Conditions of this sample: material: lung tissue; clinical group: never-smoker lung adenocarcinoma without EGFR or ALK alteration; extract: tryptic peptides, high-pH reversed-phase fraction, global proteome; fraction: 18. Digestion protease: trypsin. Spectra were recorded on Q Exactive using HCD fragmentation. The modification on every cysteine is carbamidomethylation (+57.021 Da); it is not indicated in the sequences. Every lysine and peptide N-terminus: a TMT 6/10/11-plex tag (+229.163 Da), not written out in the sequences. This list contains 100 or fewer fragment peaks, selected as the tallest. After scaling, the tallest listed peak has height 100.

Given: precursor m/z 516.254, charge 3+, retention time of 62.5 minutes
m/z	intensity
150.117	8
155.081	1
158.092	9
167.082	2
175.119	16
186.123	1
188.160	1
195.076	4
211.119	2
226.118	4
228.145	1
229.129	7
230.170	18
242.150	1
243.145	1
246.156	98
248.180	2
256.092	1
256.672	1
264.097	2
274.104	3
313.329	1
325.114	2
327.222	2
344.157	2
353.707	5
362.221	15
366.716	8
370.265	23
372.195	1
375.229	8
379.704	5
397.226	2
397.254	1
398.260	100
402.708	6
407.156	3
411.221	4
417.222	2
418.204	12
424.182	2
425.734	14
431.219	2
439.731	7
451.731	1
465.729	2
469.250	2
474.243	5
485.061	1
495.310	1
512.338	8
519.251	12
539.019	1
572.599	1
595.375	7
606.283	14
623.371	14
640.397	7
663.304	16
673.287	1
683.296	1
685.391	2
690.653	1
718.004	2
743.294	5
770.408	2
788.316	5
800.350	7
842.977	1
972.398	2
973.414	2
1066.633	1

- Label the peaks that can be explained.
  398.260: b(2) | 246.156: y(2) | 370.265: a(2) | 230.170: whole tag | 175.119: y(1) | 663.304: y(7) | 606.283: y(6) | 623.371: b(4) | 418.204: y(4) | 519.251: y(5) | 158.092: y(1)-NH3 | 595.375: a(4) | 229.129: y(2)-NH3 | 226.118: PQ internal | 274.104: TGD internal | 327.222: b(1) | 770.408: b(5) | 344.157: y(3)-NH3 | 495.310: b(3) | 228.145: y(2)-H2O | 256.092: TGD-H2O internal

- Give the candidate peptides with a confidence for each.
  * PAPQM[+15.9949]NGSTGDAR [very high, 99%]